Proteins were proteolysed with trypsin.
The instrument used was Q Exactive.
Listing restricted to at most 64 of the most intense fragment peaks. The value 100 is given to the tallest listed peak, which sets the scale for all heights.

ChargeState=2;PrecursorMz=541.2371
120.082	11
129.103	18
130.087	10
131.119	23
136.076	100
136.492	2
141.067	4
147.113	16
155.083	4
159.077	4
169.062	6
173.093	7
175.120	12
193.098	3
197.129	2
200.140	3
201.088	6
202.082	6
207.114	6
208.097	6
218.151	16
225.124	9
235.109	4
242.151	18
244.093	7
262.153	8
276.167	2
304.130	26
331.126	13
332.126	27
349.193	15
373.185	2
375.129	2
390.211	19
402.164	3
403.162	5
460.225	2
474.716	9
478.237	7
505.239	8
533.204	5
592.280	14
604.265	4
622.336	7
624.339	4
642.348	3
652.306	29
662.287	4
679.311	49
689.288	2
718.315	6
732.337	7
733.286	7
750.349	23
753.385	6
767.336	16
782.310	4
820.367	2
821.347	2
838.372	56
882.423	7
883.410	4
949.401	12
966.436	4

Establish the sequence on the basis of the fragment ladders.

Neutral mass 1080.460 Da (precursor m/z 541.2371, 2+).

y series from the C-terminal end, starting value H2O + H+ (19.018):
y1 147.113: +128.095 = K
y2 218.151: +71.038 = A
y3 349.193: +131.042 = M
y4 478.237: +129.044 = E
y5 592.280: +114.043 = N
y6 679.311: +87.031 = S
y7 750.349: +71.038 = A
What remains between the final y ion and the whole peptide (MH+)? 331.12 = unidentified residues

With a proton (1.007) as the starting point, the b ladder from the N-terminus reads:
b ion 169.062: +168.055 = unidentified residues
b ion 332.126: +163.064 = Y
b ion 403.162: +71.036 = A
b ion 733.286: +330.124 = unidentified residues
MH+ minus water minus the last b ion: 330.17 = unidentified residues

That gives {168.055}YASNEMAK; these steps do not settle the rest.

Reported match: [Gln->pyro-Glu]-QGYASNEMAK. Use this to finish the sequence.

168.055 Da is [Gln->pyro-Glu]-QG, whose residues add up to 168.053.
Whole peptide: calculated 1080.455 Da, measured 1080.460.

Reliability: 0.99
Identified fragments: 147.11 y1, 218.15 y2, 349.19 y3, 478.24 y4, 592.28 y5, 679.31 y6, 750.35 y7, 169.06 b2, 332.13 b3, 403.16 b4, 733.29 b7, 129.10 y1-18, 130.09 y1-17, 200.14 y2-18, 460.23 y4-18, 662.29 y6-17, 732.34 y7-18, 141.07 a2, 304.13 a3, 159.08 internal AS, 202.08 internal SN, 207.11 internal YA-28, 235.11 internal YA, 244.09 internal NE, 331.13 internal SNE, 402.16 internal ASNE, 136.08 imm Y